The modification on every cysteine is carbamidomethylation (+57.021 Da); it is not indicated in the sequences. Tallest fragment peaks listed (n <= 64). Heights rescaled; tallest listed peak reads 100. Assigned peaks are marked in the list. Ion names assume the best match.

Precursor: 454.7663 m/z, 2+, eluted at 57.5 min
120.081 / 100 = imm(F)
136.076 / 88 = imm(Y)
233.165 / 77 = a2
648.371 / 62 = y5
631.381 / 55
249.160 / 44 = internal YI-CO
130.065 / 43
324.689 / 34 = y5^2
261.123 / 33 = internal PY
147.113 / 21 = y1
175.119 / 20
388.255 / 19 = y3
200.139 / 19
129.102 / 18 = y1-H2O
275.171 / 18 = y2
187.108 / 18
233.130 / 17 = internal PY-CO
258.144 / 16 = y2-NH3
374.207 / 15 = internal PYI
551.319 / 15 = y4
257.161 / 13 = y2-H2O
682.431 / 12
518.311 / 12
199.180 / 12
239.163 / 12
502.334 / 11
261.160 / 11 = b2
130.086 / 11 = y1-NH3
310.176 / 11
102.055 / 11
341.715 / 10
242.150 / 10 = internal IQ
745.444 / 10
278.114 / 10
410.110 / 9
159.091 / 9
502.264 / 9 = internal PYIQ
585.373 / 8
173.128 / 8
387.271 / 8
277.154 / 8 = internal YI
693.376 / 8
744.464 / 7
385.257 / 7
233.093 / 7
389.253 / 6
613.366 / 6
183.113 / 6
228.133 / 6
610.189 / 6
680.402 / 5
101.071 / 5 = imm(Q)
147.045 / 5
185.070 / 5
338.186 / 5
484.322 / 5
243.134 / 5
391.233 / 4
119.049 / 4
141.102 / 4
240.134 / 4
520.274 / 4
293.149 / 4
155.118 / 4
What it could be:
  LFPYIQK (0.99)
Chemical formula: C46H69N9O10 | Mass error: +1.4 ppm | Backbone bonds with an ion: 5 of 6 | From protein: HEAT repeat-containing protein 1 (HEATR1, Q9H583) | Location: 242-248 | Taxon: Homo sapiens | Neutral mass: 907.518 Da | Order not fixed by the main ion series: L1-F2

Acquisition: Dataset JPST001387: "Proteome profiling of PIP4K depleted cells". The sample originates from Homo sapiens. The sample: strain: U2OS; material: cells. The protease here was trypsin. The spectra were recorded on Q Exactive.